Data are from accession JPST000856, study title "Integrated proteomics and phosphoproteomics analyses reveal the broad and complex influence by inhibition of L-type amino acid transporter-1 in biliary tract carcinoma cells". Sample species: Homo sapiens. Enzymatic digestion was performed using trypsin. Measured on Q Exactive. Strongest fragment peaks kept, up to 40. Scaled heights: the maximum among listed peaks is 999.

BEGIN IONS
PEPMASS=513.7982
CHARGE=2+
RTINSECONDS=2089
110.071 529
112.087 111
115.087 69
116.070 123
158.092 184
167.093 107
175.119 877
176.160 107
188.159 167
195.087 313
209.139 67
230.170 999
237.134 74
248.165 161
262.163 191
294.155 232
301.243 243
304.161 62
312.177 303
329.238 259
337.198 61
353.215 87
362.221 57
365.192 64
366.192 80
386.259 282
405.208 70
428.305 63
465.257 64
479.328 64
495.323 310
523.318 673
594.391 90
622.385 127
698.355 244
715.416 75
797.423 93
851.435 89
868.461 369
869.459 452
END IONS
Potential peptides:
#1 (+229.16)-VGHVTER | confident
Modifications: a TMT 6/10/11-plex tag on the N-terminus
Elemental formula: C41[13C]4H76N13[15N]O13
Calculated monoisotopic mass: 1025.5821 Da
Precursor mass error: -0.2 ppm
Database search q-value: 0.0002
Neutral mass: 1025.582 Da
Order taken from the database: none
Fragment assignments:
y1	175.119
y2	304.161
y3	405.208
y6	698.355
b1	329.238
b2	386.259
b3	523.318
b4	622.385
b5++	362.221
y1-NH3	158.092
b5-H2O++	353.215
a1	301.243
a3	495.323
a4	594.391
int. GH-CO	167.093
int. GH	195.087
int. HV-CO	209.139
int. HV	237.134
int. GHV	294.155
imm. H	110.071
imm. R-NH3	112.087
tag ion	230.170